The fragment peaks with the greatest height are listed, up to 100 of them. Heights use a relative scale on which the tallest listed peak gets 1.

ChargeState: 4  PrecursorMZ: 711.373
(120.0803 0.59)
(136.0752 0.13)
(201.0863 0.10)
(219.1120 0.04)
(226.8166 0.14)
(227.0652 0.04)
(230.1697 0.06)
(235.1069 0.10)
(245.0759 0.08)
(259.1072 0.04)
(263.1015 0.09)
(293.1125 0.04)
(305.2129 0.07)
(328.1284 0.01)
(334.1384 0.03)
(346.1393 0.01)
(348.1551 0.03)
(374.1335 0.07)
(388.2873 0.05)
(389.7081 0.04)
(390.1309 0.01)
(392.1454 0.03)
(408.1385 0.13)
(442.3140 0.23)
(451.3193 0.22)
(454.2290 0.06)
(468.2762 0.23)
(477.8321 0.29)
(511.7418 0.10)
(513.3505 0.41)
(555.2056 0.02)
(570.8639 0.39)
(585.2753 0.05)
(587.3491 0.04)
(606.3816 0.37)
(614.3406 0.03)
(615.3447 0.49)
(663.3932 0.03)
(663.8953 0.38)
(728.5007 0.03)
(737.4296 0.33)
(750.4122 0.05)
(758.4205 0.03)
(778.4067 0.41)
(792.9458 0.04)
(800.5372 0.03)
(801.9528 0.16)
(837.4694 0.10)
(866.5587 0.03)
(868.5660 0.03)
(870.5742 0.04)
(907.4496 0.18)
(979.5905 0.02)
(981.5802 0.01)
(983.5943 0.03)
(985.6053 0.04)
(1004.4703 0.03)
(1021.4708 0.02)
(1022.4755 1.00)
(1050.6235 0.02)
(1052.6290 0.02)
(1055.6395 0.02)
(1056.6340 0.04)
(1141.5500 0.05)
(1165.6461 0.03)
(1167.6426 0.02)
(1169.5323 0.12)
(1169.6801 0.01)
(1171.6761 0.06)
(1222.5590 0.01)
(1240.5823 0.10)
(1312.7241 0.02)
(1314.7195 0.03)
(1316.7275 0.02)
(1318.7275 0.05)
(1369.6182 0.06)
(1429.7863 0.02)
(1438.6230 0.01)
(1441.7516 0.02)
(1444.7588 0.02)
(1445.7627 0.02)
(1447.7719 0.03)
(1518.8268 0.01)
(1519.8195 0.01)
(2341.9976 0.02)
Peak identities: y1 +K(tmtpro) = 451.32; y2^2+ +K(tmtpro) = 442.31; y3^2+ +A = 477.83; y4^2+ +A = 513.35; y5^2+ +D = 570.86; y6^2+ +A = 606.38; y7^2+ +D = 663.90; y8^2+ +F = 737.43; y9^2+ +E = 801.95; y10^2+ +A = 837.47; b1 +(tmtpro)-Y = 468.28; b2 +F = 615.34; b3 +Y = 778.41; b4 +E = 907.45; b5 +D = 1022.48; b7 +FA = 1240.58; b8 +E = 1369.62; y9-H2O^2+ = 792.95; b5-H2O = 1004.47; a2 = 587.35; a3 = 750.41; int AE = 201.09; int FA = 219.11; int ED-H2O = 227.07; int DF-CO = 235.11; int ED = 245.08; int DF = 263.10; int YE = 293.11; int DFA = 334.14; int FAE = 348.16; int EDF-H2O = 374.13; int YED-H2O = 390.13; int EDF = 392.15; int YED = 408.14; int FYED = 555.21; imm(F) = 120.08; imm(Y) = 136.08; whole tag = 305.21
Best candidate: (tmtpro)-YFYEDFAEFDADAAK(tmtpro)K(tmtpro)
Match confidence: 99%
Elemental formula: C115[13C]21H195N21[15N]6O38; Monoisotopic mass: 2841.4683 Da; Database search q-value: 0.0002; Neutral mass: 2841.463 Da

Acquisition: Protein cleavage by trypsin. The spectra were recorded on Orbitrap Fusion Lumos.